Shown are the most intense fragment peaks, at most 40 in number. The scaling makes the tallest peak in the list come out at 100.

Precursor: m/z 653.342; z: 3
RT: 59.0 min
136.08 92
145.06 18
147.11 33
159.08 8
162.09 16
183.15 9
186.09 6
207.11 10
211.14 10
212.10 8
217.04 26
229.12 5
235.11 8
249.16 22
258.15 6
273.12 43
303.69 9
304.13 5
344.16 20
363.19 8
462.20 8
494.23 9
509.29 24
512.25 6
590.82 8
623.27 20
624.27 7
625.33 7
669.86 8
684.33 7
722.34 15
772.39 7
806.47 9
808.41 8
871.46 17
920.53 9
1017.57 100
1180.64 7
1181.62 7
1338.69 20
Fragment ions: {"y1": 147.11, "y7": 806.47, "y8": 920.53, "y9": 1017.57, "y9 2+": 509.29, "y10": 1180.64, "y10 2+": 590.82, "y12": 1338.69, "y12 2+": 669.86, "b2": 145.06, "b3": 273.12, "b4": 344.16, "int. GT": 159.08, "int. GQ": 186.09, "int. AY-CO": 207.11, "int. PN": 212.10, "int. AY": 235.11, "int. PNGDK": 512.25, "int. PNGDKI": 625.33, "imm. Y": 136.08}
What it could be:
- SGQAYIGTYPNGDKIFVK (high)
Modified residues: none
Formula: C90H136N22O27
Monoisotopic mass: 1956.9945 Da
Intensity explained: 67%
Backbone bonds with an ion: 9 of 17
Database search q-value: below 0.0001
Taxon: Streptococcus mutans
Neutral mass: 1957.004 Da
Order not shown by the fragments: S1-G2, Y5-I6, G7-T8, G12-V17

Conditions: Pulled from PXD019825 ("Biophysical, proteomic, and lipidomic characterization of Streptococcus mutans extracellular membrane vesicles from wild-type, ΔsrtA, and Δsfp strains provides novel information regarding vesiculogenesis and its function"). The biological source of the sample is Streptococcus mutans serotype C. Proteins were cut into peptides with trypsin. Acquired on Q Exactive HF.